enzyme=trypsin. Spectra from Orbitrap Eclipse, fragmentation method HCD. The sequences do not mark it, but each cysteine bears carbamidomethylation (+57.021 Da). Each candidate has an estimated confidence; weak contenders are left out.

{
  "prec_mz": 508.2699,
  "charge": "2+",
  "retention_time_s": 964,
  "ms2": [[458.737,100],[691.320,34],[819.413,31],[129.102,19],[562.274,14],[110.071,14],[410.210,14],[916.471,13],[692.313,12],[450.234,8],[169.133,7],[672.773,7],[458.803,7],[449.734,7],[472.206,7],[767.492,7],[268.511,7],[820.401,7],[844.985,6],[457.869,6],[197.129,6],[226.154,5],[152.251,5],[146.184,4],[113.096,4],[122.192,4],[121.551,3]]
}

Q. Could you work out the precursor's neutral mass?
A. 1014.525 Da, which is the difference m/z − 1.00728 multiplied by 2.

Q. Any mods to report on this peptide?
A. No.

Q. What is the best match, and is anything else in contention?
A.
#1 VPKEYHSR	firm

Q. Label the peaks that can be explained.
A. 562.274 y4, 691.320 y5, 819.413 y6, 410.210 y6++, 916.471 y7, 458.737 y7++, 197.129 b2, 449.734 y7-H2O++, 169.133 a2, 226.154 int. PK, 110.071 imm(H)

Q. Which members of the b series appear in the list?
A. b2.

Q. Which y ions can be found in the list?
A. y4, y5, y6 and y7.